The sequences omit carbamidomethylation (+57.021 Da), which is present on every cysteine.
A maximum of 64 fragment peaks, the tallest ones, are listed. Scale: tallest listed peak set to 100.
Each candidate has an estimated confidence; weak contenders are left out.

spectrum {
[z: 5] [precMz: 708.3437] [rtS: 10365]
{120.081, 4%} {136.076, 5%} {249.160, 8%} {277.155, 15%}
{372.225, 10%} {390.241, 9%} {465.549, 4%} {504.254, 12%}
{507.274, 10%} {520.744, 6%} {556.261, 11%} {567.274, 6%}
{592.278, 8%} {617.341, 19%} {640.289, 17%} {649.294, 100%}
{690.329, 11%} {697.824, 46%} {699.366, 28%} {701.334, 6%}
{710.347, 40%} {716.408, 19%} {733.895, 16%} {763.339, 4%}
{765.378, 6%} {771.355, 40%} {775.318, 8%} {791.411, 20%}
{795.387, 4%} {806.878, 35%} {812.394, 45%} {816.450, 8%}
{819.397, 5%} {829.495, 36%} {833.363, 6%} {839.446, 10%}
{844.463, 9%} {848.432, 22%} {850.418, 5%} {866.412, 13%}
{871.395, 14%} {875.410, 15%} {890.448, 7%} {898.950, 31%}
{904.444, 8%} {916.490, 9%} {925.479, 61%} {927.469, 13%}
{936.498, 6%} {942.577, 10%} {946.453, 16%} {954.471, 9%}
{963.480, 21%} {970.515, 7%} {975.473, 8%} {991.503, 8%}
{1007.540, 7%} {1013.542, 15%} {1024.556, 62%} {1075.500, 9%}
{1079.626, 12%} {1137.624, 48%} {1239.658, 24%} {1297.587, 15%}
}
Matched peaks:
120.081: imm. F
465.549: b14^3
504.254: y6
520.744: b10^2
556.261: b11^2
617.341: y7
640.289: b13-H2O^2
649.294: b13^2
697.824: b14^2
699.366: y8-NH3
716.408: y8
733.895: y15^2
771.355: b15^2
791.411: y16^2
806.878: b16^2
829.495: y9
848.432: y17^2
871.395: b17^2
890.448: y18-NH3^2
898.950: y18^2
942.577: y10
954.471: y19-H2O^2
963.480: y19^2
1079.626: y11
1239.658: y12
1297.587: b13
Candidate peptides:
1) KPGDRDADNAAADPFAETNDAGVCHILVLSGGGAR | 0.99
Error: +3.3 ppm; Bonds covered: 17 of 34; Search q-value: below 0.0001

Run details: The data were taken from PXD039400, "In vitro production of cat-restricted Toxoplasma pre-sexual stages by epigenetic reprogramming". Species in the dataset: Homo sapiens and Toxoplasma gondii RH. Recorded for this sample: strain: RH AP2XII-1 mAID / AP2XI-2 mAID; material: infected human foreskin fibroblast cells; genotype: AP2XII-1 and AP2XI-2 conditional double knockdown (auxin-inducible degron); treatment: indole-3-acetic acid (AP2 depletion); time: 48 h; medium: DMEM with 10% fetal bovine serum. The protein sample was treated with trypsin for digestion. Note that the instrument was Q Exactive HF.